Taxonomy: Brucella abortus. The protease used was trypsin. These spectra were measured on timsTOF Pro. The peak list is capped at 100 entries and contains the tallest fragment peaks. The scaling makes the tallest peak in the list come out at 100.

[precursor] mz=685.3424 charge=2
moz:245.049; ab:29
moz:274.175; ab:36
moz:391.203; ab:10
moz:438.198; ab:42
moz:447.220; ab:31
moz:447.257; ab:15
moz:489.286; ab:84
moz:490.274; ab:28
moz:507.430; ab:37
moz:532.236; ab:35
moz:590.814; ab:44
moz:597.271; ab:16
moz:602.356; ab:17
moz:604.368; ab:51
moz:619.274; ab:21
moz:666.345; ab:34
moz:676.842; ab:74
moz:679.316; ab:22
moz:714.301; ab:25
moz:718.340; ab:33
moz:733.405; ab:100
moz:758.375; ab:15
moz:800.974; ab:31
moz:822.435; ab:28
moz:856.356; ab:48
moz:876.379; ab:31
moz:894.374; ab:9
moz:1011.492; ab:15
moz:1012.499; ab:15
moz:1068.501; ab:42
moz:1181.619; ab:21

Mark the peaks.
274.175 = a3, 489.286 = y5, 602.356 = y6, 619.274 = b6-H2O, 676.842 = p-NH3²⁺, 733.405 = y7, 1011.492 = y9, 1012.499 = y9 13C, 1068.501 = y10, 1181.619 = y11

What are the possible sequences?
{"STIGDYMIVASGR": "confident"}

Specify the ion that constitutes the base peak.
Ion y7 is the peak at m/z 733.405: the last 7 residues (MIVASGR), charge 1+.

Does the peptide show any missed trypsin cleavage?
None were missed.